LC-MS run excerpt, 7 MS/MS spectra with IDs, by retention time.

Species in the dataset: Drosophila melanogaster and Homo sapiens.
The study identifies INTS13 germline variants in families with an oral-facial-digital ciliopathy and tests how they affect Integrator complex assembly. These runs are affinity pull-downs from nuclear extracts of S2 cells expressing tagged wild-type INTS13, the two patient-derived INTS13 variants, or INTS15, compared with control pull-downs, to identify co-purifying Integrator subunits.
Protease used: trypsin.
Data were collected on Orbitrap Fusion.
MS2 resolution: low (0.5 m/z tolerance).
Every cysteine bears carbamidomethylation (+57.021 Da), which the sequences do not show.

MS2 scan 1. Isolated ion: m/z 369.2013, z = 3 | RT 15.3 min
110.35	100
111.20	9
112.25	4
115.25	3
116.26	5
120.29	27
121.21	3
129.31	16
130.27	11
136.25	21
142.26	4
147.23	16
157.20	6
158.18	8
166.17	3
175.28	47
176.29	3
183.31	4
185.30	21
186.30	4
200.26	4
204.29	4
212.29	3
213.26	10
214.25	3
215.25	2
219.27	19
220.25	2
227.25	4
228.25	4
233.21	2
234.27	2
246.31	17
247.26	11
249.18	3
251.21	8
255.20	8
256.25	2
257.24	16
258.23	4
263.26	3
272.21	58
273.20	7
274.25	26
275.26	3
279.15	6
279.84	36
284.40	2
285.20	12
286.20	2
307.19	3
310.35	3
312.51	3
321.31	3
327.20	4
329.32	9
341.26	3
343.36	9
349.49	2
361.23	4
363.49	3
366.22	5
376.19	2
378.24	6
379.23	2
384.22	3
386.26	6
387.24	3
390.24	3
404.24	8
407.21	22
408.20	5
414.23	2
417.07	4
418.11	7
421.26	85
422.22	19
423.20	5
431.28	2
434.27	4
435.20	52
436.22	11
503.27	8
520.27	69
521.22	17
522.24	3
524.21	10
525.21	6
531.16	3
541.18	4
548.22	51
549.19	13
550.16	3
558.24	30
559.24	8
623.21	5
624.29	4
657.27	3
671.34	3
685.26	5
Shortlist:
* RDYLHFVR [99%]
Calculated mass: 1104.5829 Da; Intensity explained: 57%
Labelled peaks:
imm. H 110.35
imm. F 120.29
imm. Y 136.25
y1+ 175.28
b2-NH3+ 255.20
y2-NH3+ 257.24
b2+ 272.21
y2+ 274.25
y4++ 279.84
b5++ 343.36
a3+ 407.21
y3+ 421.26
y3+ iso1 422.22
b3+ 435.20
b3+ iso1 436.22
b4+ 548.22
b4+ iso1 549.19
y4+ 558.24
y4+ iso1 559.24
y5+ 671.34
b5+ 685.26

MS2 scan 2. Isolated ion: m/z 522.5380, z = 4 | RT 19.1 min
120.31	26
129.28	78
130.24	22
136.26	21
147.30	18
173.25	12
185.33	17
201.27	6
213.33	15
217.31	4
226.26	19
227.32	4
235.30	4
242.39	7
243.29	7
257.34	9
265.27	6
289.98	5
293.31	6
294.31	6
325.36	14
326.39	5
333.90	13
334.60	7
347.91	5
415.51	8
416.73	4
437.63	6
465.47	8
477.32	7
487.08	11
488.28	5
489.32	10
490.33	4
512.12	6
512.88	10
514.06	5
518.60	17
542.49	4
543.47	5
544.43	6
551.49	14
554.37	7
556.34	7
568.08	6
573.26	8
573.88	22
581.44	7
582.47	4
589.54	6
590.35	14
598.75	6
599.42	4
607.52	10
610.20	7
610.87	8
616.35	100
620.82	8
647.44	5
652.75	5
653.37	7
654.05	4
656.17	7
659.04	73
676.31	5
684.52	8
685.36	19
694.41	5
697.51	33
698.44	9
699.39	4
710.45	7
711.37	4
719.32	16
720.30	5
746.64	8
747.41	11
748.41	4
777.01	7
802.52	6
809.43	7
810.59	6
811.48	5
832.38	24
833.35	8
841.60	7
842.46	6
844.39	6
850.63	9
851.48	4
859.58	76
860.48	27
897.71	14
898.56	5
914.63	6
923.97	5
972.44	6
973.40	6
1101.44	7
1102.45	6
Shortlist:
* LKKPQVYEEYVRPYFK [99%]
Calculated mass: 2086.1251 Da; Intensity explained: 37%; Protein match: Uncharacterized protein, isoform D (Dmel\CG31974, M9PDQ9)
Labelled peaks:
imm. F 120.31
y1-H2O+ 129.28
imm. Y 136.26
y1+ 147.30
y2+ 294.31
y10+++ 465.47
y7++ 487.08
y8++ 551.49
y4+ 554.37
y15+++ 659.04
b6+ 694.41
y10++ 697.51
y5+ 710.45
y5+ iso1 711.37
y6+ 809.43
y13-H2O++ 850.63
y13++ 859.58
b14++ 897.71
y7+ 972.44
y8+ 1101.44
y8+ iso1 1102.45

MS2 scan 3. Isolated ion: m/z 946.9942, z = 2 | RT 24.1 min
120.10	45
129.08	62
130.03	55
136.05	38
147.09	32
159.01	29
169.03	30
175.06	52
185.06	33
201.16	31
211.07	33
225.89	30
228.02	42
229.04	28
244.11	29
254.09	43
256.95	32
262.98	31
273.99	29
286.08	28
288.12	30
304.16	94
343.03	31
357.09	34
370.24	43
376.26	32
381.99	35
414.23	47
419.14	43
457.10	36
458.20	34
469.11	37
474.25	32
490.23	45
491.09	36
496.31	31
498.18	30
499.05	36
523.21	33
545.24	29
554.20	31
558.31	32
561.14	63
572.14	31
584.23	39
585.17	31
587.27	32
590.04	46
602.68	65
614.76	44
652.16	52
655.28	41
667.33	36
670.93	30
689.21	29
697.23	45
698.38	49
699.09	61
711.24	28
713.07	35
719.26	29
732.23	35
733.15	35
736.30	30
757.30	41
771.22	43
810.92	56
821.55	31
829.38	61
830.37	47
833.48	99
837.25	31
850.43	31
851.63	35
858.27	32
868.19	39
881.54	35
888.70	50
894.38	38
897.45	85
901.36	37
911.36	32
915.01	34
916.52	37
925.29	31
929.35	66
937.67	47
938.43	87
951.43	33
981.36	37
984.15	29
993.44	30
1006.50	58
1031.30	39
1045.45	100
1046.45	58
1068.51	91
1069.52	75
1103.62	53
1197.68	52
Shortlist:
* VQGALDLQSGILHAADER [99%]
Calculated mass: 1891.9752 Da; Intensity explained: 17%; Protein match: 26S proteasome non-ATPase regulatory subunit 11 (Rpn6, Q7KLV9)
Labelled peaks:
y1+ 175.06
b2+ 228.02
y2-H2O+ 286.08
y2+ 304.16
y3+ 419.14
b5+ 469.11
y4+ 490.23
y5+ 561.14
b6+ 584.23
b7+ 697.23
y6+ 698.38
y9+ 981.36
y10+ 1068.51
y10+ iso1 1069.52

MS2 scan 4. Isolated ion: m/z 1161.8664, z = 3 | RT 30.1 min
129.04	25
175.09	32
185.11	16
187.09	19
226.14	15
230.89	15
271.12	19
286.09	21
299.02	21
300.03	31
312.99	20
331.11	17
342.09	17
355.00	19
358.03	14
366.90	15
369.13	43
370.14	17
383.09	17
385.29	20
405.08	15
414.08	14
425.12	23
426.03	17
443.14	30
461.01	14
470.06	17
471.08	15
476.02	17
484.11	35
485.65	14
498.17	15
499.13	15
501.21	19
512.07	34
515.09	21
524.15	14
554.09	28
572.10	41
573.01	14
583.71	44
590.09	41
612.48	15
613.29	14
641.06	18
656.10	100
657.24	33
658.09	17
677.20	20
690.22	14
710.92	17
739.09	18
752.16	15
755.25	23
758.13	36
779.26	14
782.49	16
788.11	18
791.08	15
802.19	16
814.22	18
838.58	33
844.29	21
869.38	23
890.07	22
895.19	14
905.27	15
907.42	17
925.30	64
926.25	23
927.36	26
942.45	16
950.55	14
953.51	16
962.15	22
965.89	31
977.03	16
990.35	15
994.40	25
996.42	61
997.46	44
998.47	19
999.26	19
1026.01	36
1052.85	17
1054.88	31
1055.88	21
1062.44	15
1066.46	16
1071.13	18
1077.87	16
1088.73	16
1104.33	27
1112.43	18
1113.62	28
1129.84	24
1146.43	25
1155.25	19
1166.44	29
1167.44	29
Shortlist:
* GSGSGDEPTTSQATQSAGDAVQAVDGLAGLVGDDGHR [90%]
Calculated mass: 3482.5782 Da; Intensity explained: 32%
Labelled peaks:
y1+ 175.09
y5++ 300.03
y3+ 369.13
b6+ 461.01
y4+ 484.11
b7-H2O+ 572.10
b7-H2O+ iso1 573.01
y12++ 583.71
b7+ 590.09
y6+ 656.10
y6+ iso1 657.24
y7+ 755.25
b9+ 788.11
y9+ 925.30
y9+ iso1 926.25
y10+ 996.42
y10+ iso1 997.46
b12+ 1104.33
y24++ 1155.25
y12+ 1166.44

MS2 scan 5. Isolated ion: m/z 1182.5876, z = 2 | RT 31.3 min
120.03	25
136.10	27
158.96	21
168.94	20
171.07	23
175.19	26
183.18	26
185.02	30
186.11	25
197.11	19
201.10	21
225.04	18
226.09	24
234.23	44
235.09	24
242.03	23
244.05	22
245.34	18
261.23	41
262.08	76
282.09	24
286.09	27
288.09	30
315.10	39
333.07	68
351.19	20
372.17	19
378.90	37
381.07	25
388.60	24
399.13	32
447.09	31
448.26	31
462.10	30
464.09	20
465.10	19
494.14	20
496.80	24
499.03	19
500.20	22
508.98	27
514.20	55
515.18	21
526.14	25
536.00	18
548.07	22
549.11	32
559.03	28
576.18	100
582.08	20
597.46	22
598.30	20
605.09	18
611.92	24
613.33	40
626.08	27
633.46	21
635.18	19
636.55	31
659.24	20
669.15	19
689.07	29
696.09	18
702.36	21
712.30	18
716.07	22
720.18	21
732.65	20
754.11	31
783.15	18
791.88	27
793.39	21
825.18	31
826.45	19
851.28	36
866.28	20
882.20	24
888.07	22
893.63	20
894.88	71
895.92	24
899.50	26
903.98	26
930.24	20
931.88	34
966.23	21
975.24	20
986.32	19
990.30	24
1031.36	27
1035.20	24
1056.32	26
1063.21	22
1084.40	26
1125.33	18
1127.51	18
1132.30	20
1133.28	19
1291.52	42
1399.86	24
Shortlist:
* NFANEPAVMVCSNSTEVLLLR [99%]
Calculated mass: 2363.1614 Da; Intensity explained: 26%
Labelled peaks:
imm. F 120.03
b2-H2O+ 244.05
b2+ 262.08
y2+ 288.09
b3-H2O+ 315.10
b3+ 333.07
b4+ 447.09
y4+ 514.20
y4+ iso1 515.18
a5+ 548.07
b5-NH3+ 559.03
b5+ 576.18
y5+ 613.33
y7-NH3+ 826.45
y16++ 894.88
y11+ 1291.52

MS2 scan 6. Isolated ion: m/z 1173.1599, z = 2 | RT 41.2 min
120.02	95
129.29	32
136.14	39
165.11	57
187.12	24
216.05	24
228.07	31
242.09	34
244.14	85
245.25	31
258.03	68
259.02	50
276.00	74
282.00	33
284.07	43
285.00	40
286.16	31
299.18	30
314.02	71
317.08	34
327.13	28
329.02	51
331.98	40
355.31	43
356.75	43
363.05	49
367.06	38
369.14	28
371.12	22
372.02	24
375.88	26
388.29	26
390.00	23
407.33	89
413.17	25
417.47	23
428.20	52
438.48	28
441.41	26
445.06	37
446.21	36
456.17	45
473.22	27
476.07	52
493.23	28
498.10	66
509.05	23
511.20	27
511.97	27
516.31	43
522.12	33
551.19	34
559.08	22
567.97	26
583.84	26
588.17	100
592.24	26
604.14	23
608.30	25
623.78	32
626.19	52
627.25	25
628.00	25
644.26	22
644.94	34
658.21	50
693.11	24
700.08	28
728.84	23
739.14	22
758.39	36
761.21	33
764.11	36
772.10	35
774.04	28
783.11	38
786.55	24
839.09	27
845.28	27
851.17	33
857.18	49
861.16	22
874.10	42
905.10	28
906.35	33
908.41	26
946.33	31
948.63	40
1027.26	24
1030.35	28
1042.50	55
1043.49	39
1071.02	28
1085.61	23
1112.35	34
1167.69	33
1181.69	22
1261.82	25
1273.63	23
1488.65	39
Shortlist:
* SDELAQNVNLSINFLVSLLKK [90%]
Calculated mass: 2344.3002 Da; Intensity explained: 21%; Protein match: Large ribosomal subunit protein uL1 (RpL10Ab, Q9VTP4)
Labelled peaks:
imm. F 120.02
b3-H2O+ 314.02
b3+ 331.98
y3-NH3+ 371.12
y3+ 388.29
b4+ 445.06
b5-H2O+ 498.10
b5+ 516.31
y5+ 588.17
b6-H2O+ 626.19
b6-H2O+ iso1 627.25
b6+ 644.26
b7+ 758.39
b8-H2O+ 839.09
b8+ 857.18
y11+ 1261.82
y13+ 1488.65

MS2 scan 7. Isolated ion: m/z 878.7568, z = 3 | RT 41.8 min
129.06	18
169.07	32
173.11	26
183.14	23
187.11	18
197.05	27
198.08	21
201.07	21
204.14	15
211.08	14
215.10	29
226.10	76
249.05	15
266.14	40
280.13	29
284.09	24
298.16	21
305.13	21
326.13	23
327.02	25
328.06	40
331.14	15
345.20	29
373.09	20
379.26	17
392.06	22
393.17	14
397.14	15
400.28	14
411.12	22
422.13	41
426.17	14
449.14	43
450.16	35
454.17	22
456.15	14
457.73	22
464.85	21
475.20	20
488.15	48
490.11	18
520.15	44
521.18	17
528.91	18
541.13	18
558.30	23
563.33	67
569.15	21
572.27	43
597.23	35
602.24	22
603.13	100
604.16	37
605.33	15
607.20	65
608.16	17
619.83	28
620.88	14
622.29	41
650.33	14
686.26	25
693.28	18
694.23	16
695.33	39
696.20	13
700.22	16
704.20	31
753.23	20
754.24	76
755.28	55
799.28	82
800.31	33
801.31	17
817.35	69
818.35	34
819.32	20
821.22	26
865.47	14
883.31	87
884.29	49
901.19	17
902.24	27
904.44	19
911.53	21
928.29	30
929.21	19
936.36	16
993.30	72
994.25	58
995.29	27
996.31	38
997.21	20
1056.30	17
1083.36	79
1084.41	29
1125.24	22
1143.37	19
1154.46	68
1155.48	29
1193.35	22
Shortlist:
* [-17.0265]-QIPQFDDPVEQSLASLEFSAGSTGK [99%]
Calculated mass: 2633.2497 Da; Intensity explained: 26%; Protein match: Homeotic protein female sterile (fs(1)h, P13709)
Labelled peaks:
a2+ 197.05
y2+ 204.14
y3+ 305.13
y4+ 392.06
y5+ 449.14
y6+ 520.15
y6+ iso1 521.18
b5+ 597.23
y7+ 607.20
y7+ iso1 608.16
y8+ 754.24
y9+ 883.31
y9+ iso1 884.29
y18++ 904.44
y10+ 996.31
y10+ iso1 997.21
y11+ 1083.36
y11+ iso1 1084.41
y12+ 1154.46
y12+ iso1 1155.48